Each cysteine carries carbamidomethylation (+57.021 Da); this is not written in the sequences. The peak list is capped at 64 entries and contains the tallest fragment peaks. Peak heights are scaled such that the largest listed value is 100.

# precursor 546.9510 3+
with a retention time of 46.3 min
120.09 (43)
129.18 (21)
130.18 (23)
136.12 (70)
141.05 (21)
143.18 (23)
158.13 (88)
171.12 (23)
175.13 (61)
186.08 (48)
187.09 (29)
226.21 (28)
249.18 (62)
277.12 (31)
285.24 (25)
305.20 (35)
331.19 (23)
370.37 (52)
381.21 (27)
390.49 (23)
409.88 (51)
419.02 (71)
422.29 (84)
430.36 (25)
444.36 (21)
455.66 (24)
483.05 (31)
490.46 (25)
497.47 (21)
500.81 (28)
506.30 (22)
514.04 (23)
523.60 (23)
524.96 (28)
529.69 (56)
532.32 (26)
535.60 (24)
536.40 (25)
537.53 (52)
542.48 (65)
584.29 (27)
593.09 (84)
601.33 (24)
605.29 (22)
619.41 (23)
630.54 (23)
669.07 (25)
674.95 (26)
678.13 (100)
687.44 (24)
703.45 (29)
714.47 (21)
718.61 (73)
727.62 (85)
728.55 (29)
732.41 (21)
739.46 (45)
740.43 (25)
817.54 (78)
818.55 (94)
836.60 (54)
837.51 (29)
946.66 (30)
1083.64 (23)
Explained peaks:
* 175.13 = y1
* 490.46 = y3
* 818.55 = y6
* 409.88 = y6(2+)
* 946.66 = y7
* 1083.64 = y8
* 542.48 = y8(2+)
* 593.09 = y9(2+)
* 678.13 = y11(2+)
* 727.62 = y12(2+)
* 186.08 = b2
* 285.24 = b3
* 687.44 = y5-17
* 669.07 = y11-18(2+)
* 158.13 = a2
Candidate peptides:
1. NAVGITHQNTLEWR: confident
Monoisotopic mass: 1637.8274 Da | Source protein: Microneme protein MIC1 (MIC1, A0A125YMF8) | Organism: Toxoplasma gondii | Precursor neutral mass: 1637.831 Da

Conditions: Species of origin: Toxoplasma gondii. Proteolysis was carried out with trypsin. Spectra were acquired on Orbitrap Eclipse. Fragment m/z values are accurate only to about 0.5.